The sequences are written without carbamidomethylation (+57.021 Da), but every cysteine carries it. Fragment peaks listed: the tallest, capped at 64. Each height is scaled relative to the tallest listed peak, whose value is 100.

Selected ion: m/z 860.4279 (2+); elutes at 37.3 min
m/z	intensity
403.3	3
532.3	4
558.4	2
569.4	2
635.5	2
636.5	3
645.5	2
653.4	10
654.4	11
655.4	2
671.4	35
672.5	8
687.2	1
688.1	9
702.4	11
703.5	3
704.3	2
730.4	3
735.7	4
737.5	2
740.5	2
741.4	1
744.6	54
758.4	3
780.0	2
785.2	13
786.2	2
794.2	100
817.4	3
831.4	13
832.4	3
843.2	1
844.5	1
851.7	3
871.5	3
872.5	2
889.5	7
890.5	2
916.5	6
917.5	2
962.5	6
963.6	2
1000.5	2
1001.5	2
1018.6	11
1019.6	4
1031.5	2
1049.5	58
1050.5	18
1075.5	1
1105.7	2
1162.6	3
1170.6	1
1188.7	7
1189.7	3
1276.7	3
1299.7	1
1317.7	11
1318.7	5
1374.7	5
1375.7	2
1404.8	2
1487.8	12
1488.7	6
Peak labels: 403.3 is y4 | 532.3 is y5 +E | 702.4 is y7 +GL | 831.4 is y8 +E | 962.5 is y9 +M | 1049.5 is y10 +S | 1162.6 is y11 +I | 1276.7 is y12 +N | 558.4 is b5 | 671.4 is b6 +I | 758.4 is b7 +S | 889.5 is b8 +M | 1018.6 is b9 +E | 1075.5 is b10 +G | 1188.7 is b11 +L | 1317.7 is b12 +E | 1374.7 is b13 +G | 1487.8 is b14 +L | 1031.5 is y10-H2O | 653.4 is b6-H2O | 654.4 is b6-NH3 | 740.5 is b7-H2O | 871.5 is b8-H2O | 1000.5 is b9-H2O | 1001.5 is b9-NH3 | 1170.6 is b11-H2O | 1299.7 is b12-H2O | 730.4 is a7 | 851.7 is precursor-H2O++ | 655.4 is b6-NH3 13C | 672.5 is b6 13C | 703.5 is y7 13C | 832.4 is y8 13C | 890.5 is b8 13C | 963.6 is y9 13C | 1019.6 is b9 13C | 1050.5 is y10 13C | 1189.7 is b11 13C | 1318.7 is b12 13C | 1375.7 is b13 13C
Assignment: TLTQNISMEGLEGLVD 99%
Chemical formula: C72H122N18O28S; Monoisotopic mass: 1718.8397 Da; Precursor mass error: +0.9 ppm

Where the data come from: The biological material was derived from Eubacterium limosum. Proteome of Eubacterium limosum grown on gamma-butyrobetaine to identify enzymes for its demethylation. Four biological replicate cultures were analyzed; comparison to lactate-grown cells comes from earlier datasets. Sample conditions: strain: ATCC 8486; genome: CP019962.1; material: cells; treatment: gamma-butyrobetaine as growth substrate; dose: 50 mM; medium: defined anaerobic low salt medium. Protein cleavage by trypsin. Recorded on Orbitrap Fusion. Low-resolution MS/MS; allow 0.5 m/z on fragment masses.